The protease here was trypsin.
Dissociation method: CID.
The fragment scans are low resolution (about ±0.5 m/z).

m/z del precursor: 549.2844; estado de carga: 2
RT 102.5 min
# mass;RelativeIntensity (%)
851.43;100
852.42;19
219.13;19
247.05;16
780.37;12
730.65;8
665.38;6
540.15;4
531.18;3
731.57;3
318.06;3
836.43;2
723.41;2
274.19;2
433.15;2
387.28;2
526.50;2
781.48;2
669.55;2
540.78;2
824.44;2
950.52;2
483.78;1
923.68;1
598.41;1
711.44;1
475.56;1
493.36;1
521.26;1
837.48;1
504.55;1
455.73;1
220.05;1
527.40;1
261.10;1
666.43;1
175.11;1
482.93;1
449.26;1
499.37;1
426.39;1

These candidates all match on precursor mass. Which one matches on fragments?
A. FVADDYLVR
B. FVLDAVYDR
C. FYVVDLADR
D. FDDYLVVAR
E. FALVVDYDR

Answer: A
The counts of b and y ions that match are 15 for A, 7 for B, 4 for C, 6 for D and 5 for E.

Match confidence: near certain, 99%
Ion assignments:
mz,ion
274.19,y2
665.38,y5
780.37,y6
851.43,y7
247.05,b2
318.06,b3
433.15,b4
531.18,b5-NH3
219.13,a2
540.15,precursor-H2O(2+)
666.43,y5 iso1
781.48,y6 iso1
852.42,y7 iso1